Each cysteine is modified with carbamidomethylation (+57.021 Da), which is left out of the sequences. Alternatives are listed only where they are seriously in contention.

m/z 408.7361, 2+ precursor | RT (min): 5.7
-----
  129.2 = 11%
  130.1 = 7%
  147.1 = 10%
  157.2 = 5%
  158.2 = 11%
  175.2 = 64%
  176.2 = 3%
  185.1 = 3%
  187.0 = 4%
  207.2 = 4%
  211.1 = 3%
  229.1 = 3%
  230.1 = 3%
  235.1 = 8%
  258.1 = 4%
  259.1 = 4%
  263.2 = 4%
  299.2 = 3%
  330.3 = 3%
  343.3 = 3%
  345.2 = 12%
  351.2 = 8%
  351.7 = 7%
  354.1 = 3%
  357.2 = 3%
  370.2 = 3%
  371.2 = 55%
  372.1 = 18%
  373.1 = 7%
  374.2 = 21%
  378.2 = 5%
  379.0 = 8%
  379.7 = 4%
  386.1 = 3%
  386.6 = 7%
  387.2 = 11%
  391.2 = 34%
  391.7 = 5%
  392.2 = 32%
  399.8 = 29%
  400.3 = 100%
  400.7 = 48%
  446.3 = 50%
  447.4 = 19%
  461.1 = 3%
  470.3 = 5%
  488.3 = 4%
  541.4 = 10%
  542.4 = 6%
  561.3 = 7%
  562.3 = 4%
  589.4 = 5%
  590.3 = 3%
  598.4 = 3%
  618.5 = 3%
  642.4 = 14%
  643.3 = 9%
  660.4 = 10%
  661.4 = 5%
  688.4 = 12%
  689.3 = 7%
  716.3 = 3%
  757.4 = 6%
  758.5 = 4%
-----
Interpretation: RVDVATR (0.99)
Formula: C33H61N13O11; Monoisotopic mass: 815.4613 Da; Precursor mass error: -4.5 ppm; Bond coverage: 6 of 6; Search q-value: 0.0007; Protein: RRM domain-containing protein (AB1Y20_014261, A0AB34IDI4); Position in protein: 119-125; Species: Prymnesium parvum
Fragment matches:
-----
  129.2 = 11% = a1
  130.1 = 7% = unknown
  147.1 = 10% = unknown
  157.2 = 5% = y1-H2O
  158.2 = 11% = y1-NH3
  175.2 = 64% = y1
  176.2 = 3% = unknown
  185.1 = 3% = unknown
  187.0 = 4% = unknown
  207.2 = 4% = unknown
  211.1 = 3% = unknown
  229.1 = 3% = unknown
  230.1 = 3% = unknown
  235.1 = 8% = unknown
  258.1 = 4% = y2-H2O
  259.1 = 4% = y2-NH3
  263.2 = 4% = unknown
  299.2 = 3% = unknown
  330.3 = 3% = y3-NH3
  343.3 = 3% = a3
  345.2 = 12% = unknown
  351.2 = 8% = unknown
  351.7 = 7% = unknown
  354.1 = 3% = b3-NH3
  357.2 = 3% = unknown
  370.2 = 3% = unknown
  371.2 = 55% = b3
  372.1 = 18% = b3 iso1
  373.1 = 7% = unknown
  374.2 = 21% = unknown
  378.2 = 5% = unknown
  379.0 = 8% = unknown
  379.7 = 4% = unknown
  386.1 = 3% = unknown
  386.6 = 7% = unknown
  387.2 = 11% = unknown
  391.2 = 34% = unknown
  391.7 = 5% = unknown
  392.2 = 32% = unknown
  399.8 = 29% = precursor-H2O 2+
  400.3 = 100% = unknown
  400.7 = 48% = unknown
  446.3 = 50% = y4
  447.4 = 19% = y4 iso1
  461.1 = 3% = unknown
  470.3 = 5% = b4
  488.3 = 4% = unknown
  541.4 = 10% = b5
  542.4 = 6% = unknown
  561.3 = 7% = y5
  562.3 = 4% = unknown
  589.4 = 5% = unknown
  590.3 = 3% = unknown
  598.4 = 3% = unknown
  618.5 = 3% = unknown
  642.4 = 14% = b6
  643.3 = 9% = unknown
  660.4 = 10% = y6
  661.4 = 5% = y6 iso1
  688.4 = 12% = unknown
  689.3 = 7% = unknown
  716.3 = 3% = unknown
  757.4 = 6% = unknown
  758.5 = 4% = unknown
-----

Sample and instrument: The biological material was derived from Prymnesium parvum. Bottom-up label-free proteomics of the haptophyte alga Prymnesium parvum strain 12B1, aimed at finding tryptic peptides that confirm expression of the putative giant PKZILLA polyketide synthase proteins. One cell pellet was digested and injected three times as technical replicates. The sample: strain: 12B1; material: lyophilized cell pellet; extract: tryptic peptides (urea/SDS lysate). Proteolytic enzyme: trypsin. Which instrument and fragmentation? Orbitrap Fusion and CID. The fragment scans are low resolution (about ±0.5 m/z).